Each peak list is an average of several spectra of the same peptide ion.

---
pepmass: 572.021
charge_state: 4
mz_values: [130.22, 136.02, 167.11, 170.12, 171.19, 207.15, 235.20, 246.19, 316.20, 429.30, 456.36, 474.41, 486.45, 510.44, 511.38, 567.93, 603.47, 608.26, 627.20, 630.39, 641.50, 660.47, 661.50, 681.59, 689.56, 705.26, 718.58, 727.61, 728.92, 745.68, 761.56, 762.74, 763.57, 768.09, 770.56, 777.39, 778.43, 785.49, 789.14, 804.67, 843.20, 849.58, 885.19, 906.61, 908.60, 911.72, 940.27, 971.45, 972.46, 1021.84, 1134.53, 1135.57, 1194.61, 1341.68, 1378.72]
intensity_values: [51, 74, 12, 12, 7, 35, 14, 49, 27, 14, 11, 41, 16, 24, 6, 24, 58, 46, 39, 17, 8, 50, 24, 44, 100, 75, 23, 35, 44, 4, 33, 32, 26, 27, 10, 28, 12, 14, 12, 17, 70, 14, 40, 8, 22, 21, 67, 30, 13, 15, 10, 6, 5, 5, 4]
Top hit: TAAYGHFGRDDADFTWEVVK
Probability correct: 0.99
Alternative assignments: none close
Molecular formula: C104H145N27O32
Matched intensity: 59%
Cleavages seen: 11 of 19
Fragment matches:
m/z 136.02: immonium Y
m/z 246.19: y2
m/z 456.36: y4-18
m/z 474.41: y4
m/z 567.93: prec-18^4
m/z 608.26: y15^3
m/z 627.20: y16^3
m/z 660.47: y5
m/z 661.50: y5 isotope
m/z 681.59: y17^3
m/z 689.56: b13^2
m/z 705.26: y18^3
m/z 728.92: y19^3
m/z 761.56: y6
m/z 777.39: a8
m/z 804.67: b15-18^2
m/z 843.20: y14^2
m/z 906.61: b16^2
m/z 908.60: y7
m/z 911.72: y15^2
m/z 940.27: y16^2
m/z 1021.84: y17^2

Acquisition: The sample was obtained from Zea mays. Tandem mass spectra were obtained by HCD. The fragment scans are low resolution (about ±0.5 m/z).